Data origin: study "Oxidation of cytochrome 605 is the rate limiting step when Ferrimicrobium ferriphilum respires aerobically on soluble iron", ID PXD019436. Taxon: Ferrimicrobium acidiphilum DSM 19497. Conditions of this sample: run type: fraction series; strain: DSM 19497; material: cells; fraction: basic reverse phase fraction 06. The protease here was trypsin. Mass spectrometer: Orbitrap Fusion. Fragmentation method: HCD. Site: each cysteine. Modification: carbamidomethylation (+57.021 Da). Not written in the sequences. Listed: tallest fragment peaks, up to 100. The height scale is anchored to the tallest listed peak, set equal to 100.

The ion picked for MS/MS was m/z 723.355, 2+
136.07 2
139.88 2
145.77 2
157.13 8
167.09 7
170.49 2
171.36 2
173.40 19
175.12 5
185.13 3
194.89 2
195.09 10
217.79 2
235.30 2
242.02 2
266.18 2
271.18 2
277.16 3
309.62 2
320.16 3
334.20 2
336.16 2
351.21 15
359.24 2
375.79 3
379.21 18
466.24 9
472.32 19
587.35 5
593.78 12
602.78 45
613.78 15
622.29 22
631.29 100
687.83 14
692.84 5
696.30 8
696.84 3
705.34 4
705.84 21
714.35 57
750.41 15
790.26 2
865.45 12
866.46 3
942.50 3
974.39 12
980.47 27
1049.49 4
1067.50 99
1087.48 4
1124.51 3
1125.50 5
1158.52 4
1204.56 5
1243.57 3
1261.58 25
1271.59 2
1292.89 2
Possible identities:
1. AIGHSDDYDLALR 99%
Mods: none | Elemental formula: C62H96N18O22 | Theoretical neutral mass: 1444.6947 Da | Matched intensity: 83% | Protein match: Transaldolase (tal, A0A0D8FYC5) | Protein positions: 51-63 | Measured neutral mass: 1444.695 Da | Termini: one end was not made by the enzyme
What each peak is: 136.07 [imm Y], 157.13 [a2], 167.09 [int GH-CO], 175.12 [y1], 185.13 [b2], 195.09 [int GH], 271.18 [y2-NH3], 351.21 [a4], 359.24 [y3], 379.21 [b4], 466.24 [b5], 472.32 [y4], 587.35 [y5], 593.78 [y10-H2O++], 602.78 [y10++], 622.29 [y11-H2O++], 631.29 [y11++], 687.83 [y12++], 696.30 [b7], 714.35 [precursor-H2O++], 750.41 [y6], 865.45 [y7], 974.39 [b9], 980.47 [y8], 1049.49 [y9-H2O], 1067.50 [y9], 1087.48 [b10], 1158.52 [b11], 1204.56 [y10], 1243.57 [y11-H2O], 1261.58 [y11], 1271.59 [b12]